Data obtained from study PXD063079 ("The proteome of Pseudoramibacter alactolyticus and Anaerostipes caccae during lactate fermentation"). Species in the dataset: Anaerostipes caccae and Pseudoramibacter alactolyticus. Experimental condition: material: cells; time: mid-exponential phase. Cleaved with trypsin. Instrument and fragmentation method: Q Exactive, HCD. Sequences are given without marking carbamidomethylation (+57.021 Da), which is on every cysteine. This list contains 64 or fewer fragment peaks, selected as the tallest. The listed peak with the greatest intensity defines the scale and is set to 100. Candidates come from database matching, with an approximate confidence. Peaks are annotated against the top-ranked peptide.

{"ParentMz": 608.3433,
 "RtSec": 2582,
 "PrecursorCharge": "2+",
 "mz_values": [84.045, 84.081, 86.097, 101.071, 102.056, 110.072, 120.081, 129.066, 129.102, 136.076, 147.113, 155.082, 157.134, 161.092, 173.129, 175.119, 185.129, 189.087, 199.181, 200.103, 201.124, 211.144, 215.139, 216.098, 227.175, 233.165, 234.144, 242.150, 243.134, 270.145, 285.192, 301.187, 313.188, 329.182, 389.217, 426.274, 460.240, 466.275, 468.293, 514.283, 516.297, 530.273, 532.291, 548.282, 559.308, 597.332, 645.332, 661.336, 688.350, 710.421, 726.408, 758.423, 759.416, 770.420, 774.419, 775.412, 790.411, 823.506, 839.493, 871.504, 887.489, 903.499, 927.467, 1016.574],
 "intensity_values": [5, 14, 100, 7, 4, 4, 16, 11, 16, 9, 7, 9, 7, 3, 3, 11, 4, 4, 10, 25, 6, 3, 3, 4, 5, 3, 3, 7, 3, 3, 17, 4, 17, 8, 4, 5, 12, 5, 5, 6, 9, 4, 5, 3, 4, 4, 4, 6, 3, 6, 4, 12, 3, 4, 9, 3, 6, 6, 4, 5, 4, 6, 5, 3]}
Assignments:
84.045	Imm-E-H2O
86.097	Imm-L/I
101.071	a2
102.056	Imm-E
129.066	b2
175.119	y1
200.103	b3
242.150	int. GAI
285.192	a4
313.188	b4
426.274	b5
530.273	y4-H2O
548.282	y4
790.411	y6
903.499	y7
1016.574	y8
Suggested sequence: AGAIILEPIM(diox)R [toss-up, 40%]
Observed mass: 1214.672 Da